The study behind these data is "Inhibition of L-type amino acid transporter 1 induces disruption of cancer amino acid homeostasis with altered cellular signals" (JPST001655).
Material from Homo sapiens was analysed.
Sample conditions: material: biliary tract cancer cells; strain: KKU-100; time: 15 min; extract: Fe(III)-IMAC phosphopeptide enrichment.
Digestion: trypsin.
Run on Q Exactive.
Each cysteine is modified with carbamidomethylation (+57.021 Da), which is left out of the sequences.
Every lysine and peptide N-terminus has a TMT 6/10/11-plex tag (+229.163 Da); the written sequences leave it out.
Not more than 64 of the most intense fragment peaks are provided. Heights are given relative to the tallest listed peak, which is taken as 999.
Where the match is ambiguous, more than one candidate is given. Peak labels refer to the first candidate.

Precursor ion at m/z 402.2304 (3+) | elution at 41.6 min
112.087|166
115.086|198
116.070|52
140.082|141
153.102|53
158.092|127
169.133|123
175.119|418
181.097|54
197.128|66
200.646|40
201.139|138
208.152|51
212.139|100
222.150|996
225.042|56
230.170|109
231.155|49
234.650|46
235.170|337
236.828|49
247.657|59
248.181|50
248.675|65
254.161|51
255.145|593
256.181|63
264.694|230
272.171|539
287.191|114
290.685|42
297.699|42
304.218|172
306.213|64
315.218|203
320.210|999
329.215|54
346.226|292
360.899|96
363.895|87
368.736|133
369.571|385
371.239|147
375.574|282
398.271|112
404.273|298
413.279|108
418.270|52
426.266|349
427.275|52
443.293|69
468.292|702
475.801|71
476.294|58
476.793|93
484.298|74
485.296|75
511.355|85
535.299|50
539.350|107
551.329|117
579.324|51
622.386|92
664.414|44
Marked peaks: imm. R-NH3 112.087, y1-NH3 158.092, PV-CO internal 169.133, y1 175.119, PV internal 197.128, b2++ 222.150, tag ion 230.170, y4++ 234.650, y2-H2O 254.161, y2-NH3 255.145, y2 272.171, b1 287.191, b4-H3PO4++ 320.210, b5-H3PO4++ 368.736, prec-H3PO4+++ 369.571, y3 371.239, b6-H3PO4++ 418.270, b2-NH3 426.266, b2 443.293, y4 468.292, b3-NH3 539.350, y5-H3PO4 551.329, y6-H3PO4 664.414
Top candidate: GRIT[Phospho]PVPR
Probability correct: 99%
Modifications: phosphorylation on T4; Elemental formula: C47[13C]4H91N15[15N]O15P; Calculated monoisotopic mass: 1203.6692 Da; Protein: KAT8 regulatory NSL complex subunit 2 (KANSL2, Q9H9L4); Taxon: Homo sapiens; Neutral mass: 1203.669 Da